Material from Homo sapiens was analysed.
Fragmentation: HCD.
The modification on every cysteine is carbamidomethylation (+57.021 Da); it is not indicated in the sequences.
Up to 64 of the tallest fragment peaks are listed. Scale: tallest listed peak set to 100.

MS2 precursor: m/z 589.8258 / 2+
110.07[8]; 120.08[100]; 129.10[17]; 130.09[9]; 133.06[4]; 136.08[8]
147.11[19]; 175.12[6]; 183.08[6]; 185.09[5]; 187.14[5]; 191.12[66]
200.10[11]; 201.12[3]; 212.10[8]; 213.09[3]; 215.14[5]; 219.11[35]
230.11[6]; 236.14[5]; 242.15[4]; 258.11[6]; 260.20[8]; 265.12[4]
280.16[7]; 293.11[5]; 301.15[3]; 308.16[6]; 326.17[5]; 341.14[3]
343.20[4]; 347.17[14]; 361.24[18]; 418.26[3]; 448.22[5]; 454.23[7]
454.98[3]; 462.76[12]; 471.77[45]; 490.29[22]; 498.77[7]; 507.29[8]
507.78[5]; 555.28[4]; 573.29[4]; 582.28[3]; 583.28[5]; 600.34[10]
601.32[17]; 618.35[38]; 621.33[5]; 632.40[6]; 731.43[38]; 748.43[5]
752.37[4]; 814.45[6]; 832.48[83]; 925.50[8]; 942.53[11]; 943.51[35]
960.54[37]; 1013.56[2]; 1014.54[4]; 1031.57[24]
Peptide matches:
* FAQTLQETLK (0.99)
PTMs: none; Explained intensity: 82%; Bonds covered: 9 of 9; Source protein: Endonuclease/exonuclease/phosphatase family domain-containing protein 1 (EEPD1, Q7L9B9); Protein's organism: Homo sapiens; Order not fixed by the main ion series: none
Ion assignments: y1 +K (147.11), y2 +L (260.20), y3 +T (361.24), y4 +E (490.29), y5 +Q (618.35), y6 +L (731.43), y7 +T (832.48), y8 +Q (960.54), y9 +A (1031.57), b2 +FA (219.11), b3 +Q (347.17), b4 +T (448.22), y1-H2O (129.10), y1-NH3 (130.09), y5-H2O (600.34), y5-NH3 (601.32), y8-H2O (942.53), y8-NH3 (943.51), y8-H2O^2 (471.77), y9-H2O (1013.56), y9-H2O^2 (507.29), y9-NH3^2 (507.78), a2 (191.12), internal-TL-CO (187.14), internal-AQ (200.10), internal-QT-H2O (212.10), internal-TL (215.14), internal-QT (230.11), internal-LQ (242.15), internal-QE (258.11), internal-AQT (301.15), internal-QTL (343.20), F immonium (120.08)